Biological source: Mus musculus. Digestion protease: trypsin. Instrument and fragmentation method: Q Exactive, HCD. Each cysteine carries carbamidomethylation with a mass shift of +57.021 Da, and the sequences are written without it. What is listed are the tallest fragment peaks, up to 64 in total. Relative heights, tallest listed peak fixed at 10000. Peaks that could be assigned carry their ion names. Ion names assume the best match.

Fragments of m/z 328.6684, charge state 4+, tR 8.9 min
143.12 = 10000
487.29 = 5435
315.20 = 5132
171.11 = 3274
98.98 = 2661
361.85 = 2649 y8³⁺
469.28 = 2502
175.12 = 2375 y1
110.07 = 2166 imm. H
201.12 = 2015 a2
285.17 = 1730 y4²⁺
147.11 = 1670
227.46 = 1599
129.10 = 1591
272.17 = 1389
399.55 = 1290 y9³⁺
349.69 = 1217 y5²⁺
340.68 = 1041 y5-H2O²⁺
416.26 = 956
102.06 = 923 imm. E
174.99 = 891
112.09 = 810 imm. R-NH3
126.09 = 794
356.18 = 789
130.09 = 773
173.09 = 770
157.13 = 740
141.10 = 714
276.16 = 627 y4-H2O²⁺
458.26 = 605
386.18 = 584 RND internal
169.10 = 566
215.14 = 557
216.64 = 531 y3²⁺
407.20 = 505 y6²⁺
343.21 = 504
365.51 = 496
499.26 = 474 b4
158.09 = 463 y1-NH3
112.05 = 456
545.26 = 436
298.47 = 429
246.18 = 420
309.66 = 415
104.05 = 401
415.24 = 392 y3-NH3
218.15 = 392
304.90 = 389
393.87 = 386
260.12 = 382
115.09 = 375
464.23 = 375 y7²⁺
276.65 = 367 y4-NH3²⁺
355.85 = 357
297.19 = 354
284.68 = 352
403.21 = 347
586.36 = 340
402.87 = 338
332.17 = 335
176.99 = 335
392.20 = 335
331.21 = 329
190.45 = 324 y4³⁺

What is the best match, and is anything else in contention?
DLRNDEHTRR [99%]

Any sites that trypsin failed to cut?
2, after R3 and R9.

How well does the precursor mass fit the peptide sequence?
Taking 328.6683 as the calculated m/z, the error equals +0.4 ppm.

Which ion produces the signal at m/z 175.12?
m/z 175.12 = y1; the last residue (R), charge 1+.

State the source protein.
Transforming protein RhoA (Rhoa, Q9QUI0), residues 120 to 129.